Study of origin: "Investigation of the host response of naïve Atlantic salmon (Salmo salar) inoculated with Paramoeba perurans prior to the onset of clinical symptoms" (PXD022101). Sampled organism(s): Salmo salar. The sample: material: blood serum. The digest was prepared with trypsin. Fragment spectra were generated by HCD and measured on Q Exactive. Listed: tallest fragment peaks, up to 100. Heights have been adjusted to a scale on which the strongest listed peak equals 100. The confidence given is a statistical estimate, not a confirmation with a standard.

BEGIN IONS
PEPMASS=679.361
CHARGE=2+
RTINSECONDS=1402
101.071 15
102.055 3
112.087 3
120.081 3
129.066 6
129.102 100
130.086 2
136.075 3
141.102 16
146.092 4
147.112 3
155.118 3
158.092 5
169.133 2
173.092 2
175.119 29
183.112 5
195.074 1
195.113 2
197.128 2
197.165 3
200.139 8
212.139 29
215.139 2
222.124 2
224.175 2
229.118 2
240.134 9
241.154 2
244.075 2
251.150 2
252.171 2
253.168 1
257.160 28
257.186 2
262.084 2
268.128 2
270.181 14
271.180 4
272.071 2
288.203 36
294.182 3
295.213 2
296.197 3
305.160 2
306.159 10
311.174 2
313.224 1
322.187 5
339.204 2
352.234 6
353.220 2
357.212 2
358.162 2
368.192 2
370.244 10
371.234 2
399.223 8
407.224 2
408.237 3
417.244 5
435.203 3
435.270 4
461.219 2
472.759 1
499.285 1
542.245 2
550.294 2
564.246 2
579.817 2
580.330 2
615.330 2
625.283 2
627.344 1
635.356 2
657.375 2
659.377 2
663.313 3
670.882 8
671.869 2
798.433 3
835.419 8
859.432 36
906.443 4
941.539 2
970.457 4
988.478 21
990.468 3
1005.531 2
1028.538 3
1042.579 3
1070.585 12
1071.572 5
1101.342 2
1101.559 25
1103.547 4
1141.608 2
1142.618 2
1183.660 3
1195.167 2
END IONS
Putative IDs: {"[+57.0215]-AKIEPVVEEMR": 0.55, "AK[+57.0215]IEPVVEEMR": 0.30}
The doubt is over which residue is modified.
Measured neutral mass: 1356.707 Da
Annotation, taking the likeliest candidate: 101.071 -> a1, 102.055 -> immonium E, 112.087 -> immonium R-NH3, 129.066 -> b1, 158.092 -> y1-NH3, 175.119 -> y1, 240.134 -> b2-NH3, 257.160 -> b2, 296.197 -> PVV internal, 306.159 -> y2, 339.204 -> b6-H2O²⁺, 352.234 -> b3-H2O, 353.220 -> b3-NH3, 358.162 -> VEE internal, 370.244 -> b3, 435.203 -> y3, 499.285 -> b4, 564.246 -> y4, 615.330 -> y10²⁺, 663.313 -> y5, 859.432 -> y7, 970.457 -> y8-H2O, 988.478 -> y8, 1101.559 -> y9